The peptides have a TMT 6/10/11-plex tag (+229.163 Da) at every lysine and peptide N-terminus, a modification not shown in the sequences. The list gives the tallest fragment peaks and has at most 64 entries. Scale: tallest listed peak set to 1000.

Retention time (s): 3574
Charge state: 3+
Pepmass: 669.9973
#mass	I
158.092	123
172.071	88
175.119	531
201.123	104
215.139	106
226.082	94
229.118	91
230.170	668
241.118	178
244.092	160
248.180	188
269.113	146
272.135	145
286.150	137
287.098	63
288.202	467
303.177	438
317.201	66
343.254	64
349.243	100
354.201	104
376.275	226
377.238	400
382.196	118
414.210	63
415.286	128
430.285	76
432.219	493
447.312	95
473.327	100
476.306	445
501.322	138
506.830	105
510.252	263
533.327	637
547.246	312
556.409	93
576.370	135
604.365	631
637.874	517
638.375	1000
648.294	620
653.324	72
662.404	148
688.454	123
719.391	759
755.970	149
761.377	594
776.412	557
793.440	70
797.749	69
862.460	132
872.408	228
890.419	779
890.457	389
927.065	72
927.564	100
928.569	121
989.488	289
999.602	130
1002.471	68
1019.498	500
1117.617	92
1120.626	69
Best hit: FVGADGNEVELTDEQR, 99%
Modified residues: only the fixed ones
Chemical formula: C82[13C]4H135N22[15N]O32
Calculated monoisotopic mass: 2006.9748 Da
Precursor error: -2.4 ppm
Bonds covered: 15 of 15
From protein: Centrosome-associated zinc finger protein Cp190 (Cp190, Q24478)
Position in protein: 669-684
Protein's organism: Drosophila melanogaster
Observed mass: 2006.970 Da
Order not shown by the fragments: none
Annotated peaks:
y1	175.119
y2	303.177
y3	432.219
y4	547.246
y5	648.294
y6	761.377
y7	890.419
y8	989.488
b1	377.238
b2	476.306
b3	533.327
b4	604.365
b5	719.391
b6	776.412
b7	890.457
b8	1019.498
y1-NH3	158.092
y2-NH3	286.150
y3-H2O	414.210
y7-H2O	872.408
b8-NH3	1002.471
a1	349.243
a4	576.370
a7	862.460
internal-GN	172.071
internal-EV-CO	201.123
internal-LT	215.139
internal-NE-H2O	226.082
internal-EV	229.118
internal-NE	244.092
internal-DGN	287.098
cleaved tag	230.170

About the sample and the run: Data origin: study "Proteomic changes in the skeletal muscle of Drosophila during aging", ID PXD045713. Sample source (organism): Drosophila melanogaster. Experimental condition: run type: fraction series; strain: w1118; material: thorax (skeletal muscle), male; mixed conditions: age 1 week and 8 weeks; fraction: 2. Digestion enzyme: trypsin. Instrument and fragmentation method: Orbitrap Fusion, HCD.